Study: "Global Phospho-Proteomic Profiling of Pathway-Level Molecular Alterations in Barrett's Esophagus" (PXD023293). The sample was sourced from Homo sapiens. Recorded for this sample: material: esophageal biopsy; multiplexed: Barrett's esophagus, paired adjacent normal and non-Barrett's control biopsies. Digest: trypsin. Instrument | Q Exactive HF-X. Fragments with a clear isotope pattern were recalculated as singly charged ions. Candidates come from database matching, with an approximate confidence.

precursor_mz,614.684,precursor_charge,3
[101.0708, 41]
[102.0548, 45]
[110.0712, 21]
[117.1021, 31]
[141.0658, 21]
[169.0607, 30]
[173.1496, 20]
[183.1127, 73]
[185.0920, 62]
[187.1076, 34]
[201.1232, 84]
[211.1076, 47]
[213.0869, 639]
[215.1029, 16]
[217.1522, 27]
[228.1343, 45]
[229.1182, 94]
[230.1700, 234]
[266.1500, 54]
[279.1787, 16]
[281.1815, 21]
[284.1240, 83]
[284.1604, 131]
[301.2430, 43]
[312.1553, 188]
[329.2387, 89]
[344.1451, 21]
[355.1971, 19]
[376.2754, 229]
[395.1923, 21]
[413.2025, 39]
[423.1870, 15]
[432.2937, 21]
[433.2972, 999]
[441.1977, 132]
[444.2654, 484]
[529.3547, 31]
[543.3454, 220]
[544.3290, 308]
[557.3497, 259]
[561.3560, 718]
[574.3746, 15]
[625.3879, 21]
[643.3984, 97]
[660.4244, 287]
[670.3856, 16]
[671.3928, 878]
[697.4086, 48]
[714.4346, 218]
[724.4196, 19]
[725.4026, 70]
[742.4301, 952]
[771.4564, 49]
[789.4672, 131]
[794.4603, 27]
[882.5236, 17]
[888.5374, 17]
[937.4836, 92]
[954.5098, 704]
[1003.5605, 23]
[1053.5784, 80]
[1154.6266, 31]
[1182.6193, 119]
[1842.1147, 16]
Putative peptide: (tmt)-VDINAPDVEVQGK(tmt) [0.99]
Elemental formula: C75[13C]8H138N18[15N]2O26
Explained intensity: 93%
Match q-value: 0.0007
Precursor neutral mass: 1841.030 Da
Fragment annotation:
376.2754 → y(1)
433.2972 → y(2)
217.1522 → y(2)^2
561.3560 → y(3)
281.1815 → y(3)^2
660.4244 → y(4)
789.4672 → y(5)
888.5374 → y(6)
1003.5605 → y(7)
329.2387 → b(1)
444.2654 → b(2)
557.3497 → b(3)
671.3928 → b(4)
742.4301 → b(5)
954.5098 → b(7)
1053.5784 → b(8)
1182.6193 → b(9)
543.3454 → y(3)-H2O
544.3290 → y(3)-NH3
643.3984 → y(4)-NH3
771.4564 → y(5)-H2O
1154.6266 → y(9)-NH3
724.4196 → b(5)-H2O
725.4026 → b(5)-NH3
937.4836 → b(7)-NH3
301.2430 → a(1)
529.3547 → a(3)
714.4346 → a(5)
185.0920 → int. PD-CO
187.1076 → int. DV-CO
201.1232 → int. DI-CO
213.0869 → int. PD
215.1029 → int. DV
228.1343 → int. IN
229.1182 → int. DI
284.1240 → int. APD
312.1553 → int. PDV
344.1451 → int. DVE
441.1977 → int. PDVE
101.0708 → Q immonium
102.0548 → E immonium
230.1700 → cleaved tag